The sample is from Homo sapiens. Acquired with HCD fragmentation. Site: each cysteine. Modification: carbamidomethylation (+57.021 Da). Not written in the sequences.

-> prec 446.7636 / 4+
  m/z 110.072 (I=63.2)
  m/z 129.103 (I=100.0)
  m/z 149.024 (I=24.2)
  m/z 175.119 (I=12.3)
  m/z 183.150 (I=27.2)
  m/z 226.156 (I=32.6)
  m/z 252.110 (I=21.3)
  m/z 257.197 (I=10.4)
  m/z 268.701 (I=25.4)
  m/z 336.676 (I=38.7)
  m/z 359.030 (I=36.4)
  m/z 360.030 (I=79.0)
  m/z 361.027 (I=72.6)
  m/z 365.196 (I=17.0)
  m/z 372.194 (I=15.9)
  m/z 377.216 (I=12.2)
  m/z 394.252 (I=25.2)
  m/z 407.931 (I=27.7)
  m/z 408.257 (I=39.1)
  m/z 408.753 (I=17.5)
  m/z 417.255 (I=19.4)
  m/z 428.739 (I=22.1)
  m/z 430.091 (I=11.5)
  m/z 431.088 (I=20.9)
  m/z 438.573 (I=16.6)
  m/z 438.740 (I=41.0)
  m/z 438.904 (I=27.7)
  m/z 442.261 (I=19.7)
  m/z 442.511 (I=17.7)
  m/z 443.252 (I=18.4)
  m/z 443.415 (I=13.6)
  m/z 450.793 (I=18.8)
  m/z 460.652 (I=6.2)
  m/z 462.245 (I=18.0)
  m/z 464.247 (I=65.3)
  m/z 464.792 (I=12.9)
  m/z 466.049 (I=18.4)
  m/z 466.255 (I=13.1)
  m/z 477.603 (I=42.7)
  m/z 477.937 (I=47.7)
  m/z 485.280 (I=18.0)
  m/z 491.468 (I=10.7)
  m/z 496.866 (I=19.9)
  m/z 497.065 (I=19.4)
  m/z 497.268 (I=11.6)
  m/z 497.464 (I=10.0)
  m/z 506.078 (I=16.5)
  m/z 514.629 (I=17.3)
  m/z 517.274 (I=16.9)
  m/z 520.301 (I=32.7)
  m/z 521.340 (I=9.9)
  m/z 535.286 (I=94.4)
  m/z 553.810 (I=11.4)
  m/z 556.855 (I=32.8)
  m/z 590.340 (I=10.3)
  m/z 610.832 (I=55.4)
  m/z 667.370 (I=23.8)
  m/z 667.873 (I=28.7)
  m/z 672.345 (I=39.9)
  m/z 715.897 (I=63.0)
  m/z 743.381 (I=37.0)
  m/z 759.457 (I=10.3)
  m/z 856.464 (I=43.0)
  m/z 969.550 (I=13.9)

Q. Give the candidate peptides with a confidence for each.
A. PKKPIGGHILAHASTTR (99%)

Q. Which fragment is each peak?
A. y5 at 535.286, y4 at 464.247, imm(H) at 110.072, y14++ at 715.897, y12++ at 610.832, y14+++ isotope at 477.937, y8 at 856.464, y14+++ at 477.603, y6 at 672.345, y6++ at 336.676, y7 at 743.381, b11++ at 556.855, y15+++ at 520.301, b2 at 226.156, y13++ isotope at 667.873, y13++ at 667.370, y8++ at 428.739, internal GGH at 252.110, p-H2O++++ at 442.261, b12+++ at 417.255, internal PIGGH at 462.245, y9++ at 485.280, p-NH3++++ at 442.511, internal IGGH at 365.196, y5-H2O at 517.274, y7++ at 372.194, y9 at 969.550, b9++ at 464.792, y1 at 175.119, y3 at 377.216, y10++ at 553.810, internal KK at 257.197, b10++ at 521.340

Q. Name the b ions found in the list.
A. b2, b9, b10, b11 and b12.

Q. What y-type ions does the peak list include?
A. y1, y3, y4, y5, y6, y7, y8, y9, y10, y12, y13, y14 and y15.

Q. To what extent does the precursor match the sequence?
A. The calculated m/z comes out at 446.7627, for an error of +2.0 ppm.